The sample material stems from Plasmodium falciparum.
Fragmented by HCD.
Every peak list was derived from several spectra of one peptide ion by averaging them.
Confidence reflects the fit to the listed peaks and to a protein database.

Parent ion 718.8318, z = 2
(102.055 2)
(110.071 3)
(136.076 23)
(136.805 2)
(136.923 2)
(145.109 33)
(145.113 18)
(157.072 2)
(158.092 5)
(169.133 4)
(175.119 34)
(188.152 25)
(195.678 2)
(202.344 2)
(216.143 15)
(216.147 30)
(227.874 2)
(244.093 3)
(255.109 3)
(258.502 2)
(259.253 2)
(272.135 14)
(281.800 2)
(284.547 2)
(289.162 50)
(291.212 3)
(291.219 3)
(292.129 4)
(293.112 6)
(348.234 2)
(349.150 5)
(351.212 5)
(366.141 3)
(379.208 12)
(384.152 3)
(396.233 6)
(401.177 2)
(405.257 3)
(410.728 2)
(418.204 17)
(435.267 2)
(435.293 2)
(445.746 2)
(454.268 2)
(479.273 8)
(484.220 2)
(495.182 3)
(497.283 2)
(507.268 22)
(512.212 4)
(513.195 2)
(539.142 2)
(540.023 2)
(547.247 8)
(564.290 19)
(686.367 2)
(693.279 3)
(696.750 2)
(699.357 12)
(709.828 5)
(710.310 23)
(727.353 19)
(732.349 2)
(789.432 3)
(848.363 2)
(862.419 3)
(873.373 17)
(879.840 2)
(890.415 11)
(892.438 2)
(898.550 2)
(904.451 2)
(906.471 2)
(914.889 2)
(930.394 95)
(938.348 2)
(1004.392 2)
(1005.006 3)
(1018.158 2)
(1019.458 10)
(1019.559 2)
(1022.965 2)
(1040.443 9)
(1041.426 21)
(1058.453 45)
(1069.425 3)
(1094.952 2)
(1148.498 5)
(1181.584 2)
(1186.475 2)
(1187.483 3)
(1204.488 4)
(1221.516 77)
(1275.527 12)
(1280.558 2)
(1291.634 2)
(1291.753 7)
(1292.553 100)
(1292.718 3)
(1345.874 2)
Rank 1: [iTRAQ4plex]-AYQGYYEENR
Estimated probability: 0.99
Modifications: an iTRAQ 4-plex tag on the N-terminus
Intensity explained: 72%
Backbone bonds with an ion: 9 of 9
Assignments: imm E 102.06, imm Y 136.08, intact tag 145.11, y(1)-NH3 158.09, y(1) 175.12, a(1) 188.15, b(1) 216.15, internal-EN 244.09, y(2)-NH3 272.14, y(2) 289.16, internal-YQ 292.13, internal-YE 293.11, internal-YQG 349.15, a(2) 351.21, b(2) 379.21, internal-GYY 384.15, y(3)-NH3 401.18, y(3) 418.20, a(3) 479.27, b(3) 507.27, internal-YQGY 512.21, internal-GYYE 513.20, y(4) 547.25, b(4) 564.29, y(5)-NH3 693.28, a(5) 699.36, p-H2O²⁺ 709.83, y(5) 710.31, b(5) 727.35, a(6) 862.42, y(6) 873.37, b(6) 890.42, y(7) 930.39, b(7) 1019.46, y(8)-H2O 1040.44, y(8)-NH3 1041.43, y(8) 1058.45, b(8) 1148.50, y(9)-NH3 1204.49, y(9) 1221.52